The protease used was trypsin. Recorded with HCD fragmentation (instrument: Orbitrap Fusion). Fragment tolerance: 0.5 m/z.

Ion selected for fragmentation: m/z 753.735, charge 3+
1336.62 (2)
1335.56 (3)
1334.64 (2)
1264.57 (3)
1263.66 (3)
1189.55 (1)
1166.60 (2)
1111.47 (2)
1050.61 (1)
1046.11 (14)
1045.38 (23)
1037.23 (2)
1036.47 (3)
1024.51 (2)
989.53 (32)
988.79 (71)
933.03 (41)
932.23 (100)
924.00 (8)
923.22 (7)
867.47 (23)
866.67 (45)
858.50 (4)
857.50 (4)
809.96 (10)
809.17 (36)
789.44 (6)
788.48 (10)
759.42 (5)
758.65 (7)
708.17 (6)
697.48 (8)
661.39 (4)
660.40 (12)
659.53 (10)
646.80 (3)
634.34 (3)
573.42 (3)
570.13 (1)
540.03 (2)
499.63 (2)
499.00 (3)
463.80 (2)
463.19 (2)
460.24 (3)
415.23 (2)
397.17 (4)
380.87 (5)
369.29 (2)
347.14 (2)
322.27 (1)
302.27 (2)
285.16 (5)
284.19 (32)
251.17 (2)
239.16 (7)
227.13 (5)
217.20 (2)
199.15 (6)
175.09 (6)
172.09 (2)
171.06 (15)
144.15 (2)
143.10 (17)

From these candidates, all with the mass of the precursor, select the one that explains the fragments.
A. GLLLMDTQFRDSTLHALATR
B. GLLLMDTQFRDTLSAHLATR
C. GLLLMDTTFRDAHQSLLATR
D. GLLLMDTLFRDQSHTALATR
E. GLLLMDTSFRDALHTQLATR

Candidate C. Series b and y, matched ions: 12 for A, 12 for B, 22 for C, 13 for D and 13 for E.

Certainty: 99%
Identified fragments:
m/z 143.10: a2
m/z 171.06: b2
m/z 175.09: y1
m/z 284.19: b3
m/z 347.14: y3
m/z 397.17: b4
m/z 460.24: y4
m/z 463.19: y8++
m/z 499.00: y9++
m/z 573.42: y5
m/z 634.34: y11++
m/z 659.53: y17+++ or b12-NH3++
m/z 660.40: y6
m/z 661.39: y6 iso1
m/z 708.17: y12++
m/z 758.65: y13++
m/z 788.48: y7
m/z 789.44: y7 iso1
m/z 809.17: y14++
m/z 857.50: y15-H2O++
m/z 866.67: y15++
m/z 932.23: y16++
m/z 988.79: y17++
m/z 1045.38: y18++
m/z 1111.47: y10
m/z 1263.66: b11
m/z 1264.57: b11 iso1
m/z 1334.64: b12